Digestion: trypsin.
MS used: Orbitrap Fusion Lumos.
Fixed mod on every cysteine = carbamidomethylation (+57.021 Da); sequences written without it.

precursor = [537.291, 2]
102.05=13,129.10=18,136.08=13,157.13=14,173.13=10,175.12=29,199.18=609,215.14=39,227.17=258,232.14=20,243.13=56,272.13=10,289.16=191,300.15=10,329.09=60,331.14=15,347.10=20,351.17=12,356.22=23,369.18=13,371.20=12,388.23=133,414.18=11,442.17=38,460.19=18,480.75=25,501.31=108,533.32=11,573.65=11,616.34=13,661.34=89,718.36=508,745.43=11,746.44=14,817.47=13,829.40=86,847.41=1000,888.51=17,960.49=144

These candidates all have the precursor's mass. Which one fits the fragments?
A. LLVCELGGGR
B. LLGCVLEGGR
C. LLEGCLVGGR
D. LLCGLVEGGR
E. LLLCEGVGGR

C fits best. Matches (b and y ions) = 7 for A, 7 for B, 12 for C, 7 for D and 8 for E.

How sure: 99%
Peak labels: y8 = 847.41; a2 = 199.18; y7 = 718.36; b2 = 227.17; y3 = 289.16; y9 = 960.49; y4 = 388.23; y5 = 501.31; y6 = 661.34; y8-H2O = 829.40; int EGC-H2O = 329.09; int LE = 243.13; int LE-CO = 215.14; y1 = 175.12; y9 2+ = 480.75; b3 = 356.22; int EGC = 347.10; y2 = 232.14; int LEGC = 460.19; int GCL = 331.14; imm E = 102.05; y4-NH3 = 371.20; int LEG = 300.15; y3-NH3 = 272.13